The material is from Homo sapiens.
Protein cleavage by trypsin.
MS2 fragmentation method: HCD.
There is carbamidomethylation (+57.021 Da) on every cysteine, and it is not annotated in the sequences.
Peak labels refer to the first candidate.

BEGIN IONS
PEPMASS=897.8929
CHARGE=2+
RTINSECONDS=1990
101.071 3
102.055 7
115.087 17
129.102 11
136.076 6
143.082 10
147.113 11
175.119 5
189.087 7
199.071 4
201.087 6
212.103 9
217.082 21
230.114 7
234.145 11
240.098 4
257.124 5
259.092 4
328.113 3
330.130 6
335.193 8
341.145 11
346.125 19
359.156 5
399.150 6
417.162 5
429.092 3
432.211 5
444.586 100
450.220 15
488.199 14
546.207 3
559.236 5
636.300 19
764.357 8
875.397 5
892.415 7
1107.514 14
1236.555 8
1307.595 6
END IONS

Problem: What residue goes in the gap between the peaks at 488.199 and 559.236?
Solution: That is a gap of 71.037, so it matches alanine (A) (residue mass 71.037).

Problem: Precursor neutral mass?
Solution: 1793.771 Da; that is (m/z − 1.00728) times 2.

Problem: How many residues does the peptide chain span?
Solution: 15 residues.

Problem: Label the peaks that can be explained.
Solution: 147.113 y1 | 234.145 y2 | 335.193 y3 | 450.220 y4 | 636.300 y5 | 764.357 y6 | 892.415 y7 | 1107.514 y9 | 1236.555 y10 | 1307.595 y11 | 143.082 b1 | 230.114 b2 | 359.156 b3 | 488.199 b4 | 559.236 b5 | 129.102 y1-H2O | 432.211 y4-H2O | 875.397 y7-NH3 | 212.103 b2-H2O | 341.145 b3-H2O | 115.087 a1 | 189.087 int(TS) | 199.071 int(SE-H2O) | 201.087 int(EA) | 217.082 int(SE) | 257.124 int(QQ) | 259.092 int(EE) | 328.113 int(SEE-H2O) | 330.130 int(EEA) | 346.125 int(SEE) | 417.162 int(SEEA) | 101.071 immonium Q | 102.055 immonium E

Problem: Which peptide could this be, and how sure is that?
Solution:
1. (carb)-VSEEAESQQQWDTSK (near certain, 99%)

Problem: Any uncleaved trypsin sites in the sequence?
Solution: No missed sites.

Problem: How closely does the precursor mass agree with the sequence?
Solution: Error in ppm: +0.5 (calculated m/z 897.8925).